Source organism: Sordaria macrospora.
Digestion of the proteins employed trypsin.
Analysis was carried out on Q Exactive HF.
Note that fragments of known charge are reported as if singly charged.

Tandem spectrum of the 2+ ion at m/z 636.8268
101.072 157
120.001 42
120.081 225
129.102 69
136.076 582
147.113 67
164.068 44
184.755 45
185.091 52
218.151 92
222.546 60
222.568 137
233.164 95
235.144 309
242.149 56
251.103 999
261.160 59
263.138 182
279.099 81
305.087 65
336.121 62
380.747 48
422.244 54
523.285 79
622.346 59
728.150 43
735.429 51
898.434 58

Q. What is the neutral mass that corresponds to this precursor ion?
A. The m/z less the proton mass (1.00728), all multiplied by 2, is 1271.639 Da.

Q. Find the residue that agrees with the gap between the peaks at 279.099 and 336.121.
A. The peaks are 57.022 apart, matching glycine (G) with residue mass 57.021.

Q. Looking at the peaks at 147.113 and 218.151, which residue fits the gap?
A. The residue mass of alanine (A) is 71.037, which matches the gap of 71.038.

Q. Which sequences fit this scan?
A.
  DYGTTLVTGFAK: 99%

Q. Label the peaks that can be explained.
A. 120.081 -> immonium F, 129.102 -> y1-H2O, 136.076 -> immonium Y, 147.113 -> y1, 218.151 -> y2, 251.103 -> a2, 279.099 -> b2, 336.121 -> b3, 422.244 -> y4, 523.285 -> y5, 622.346 -> y6, 735.429 -> y7